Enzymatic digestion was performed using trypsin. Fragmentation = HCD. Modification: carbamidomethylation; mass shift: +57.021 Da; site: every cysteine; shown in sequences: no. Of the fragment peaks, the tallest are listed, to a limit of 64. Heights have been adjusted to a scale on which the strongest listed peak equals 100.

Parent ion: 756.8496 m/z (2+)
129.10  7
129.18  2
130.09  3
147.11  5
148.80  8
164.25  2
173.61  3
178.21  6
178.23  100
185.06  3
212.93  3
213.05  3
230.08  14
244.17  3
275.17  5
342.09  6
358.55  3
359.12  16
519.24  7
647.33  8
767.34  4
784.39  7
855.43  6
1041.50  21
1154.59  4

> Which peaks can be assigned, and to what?
mz,ion
147.11,y1
275.17,y3
519.24,y5
647.33,y6
784.39,y7
855.43,y8
1041.50,y10
1154.59,y11
230.08,b2
359.12,b3
129.10,y1-H2O
130.09,y1-NH3
213.05,b2-NH3
342.09,b3-NH3

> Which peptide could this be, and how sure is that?
DNELGEAHKEDGAK
P(correct): 99%
Other possibilities: n/a

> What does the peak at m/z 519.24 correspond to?
mz=519.24; ion=y5; description=the last 5 residues (EDGAK), charge 1+

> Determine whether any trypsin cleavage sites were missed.
n = 1; after K9.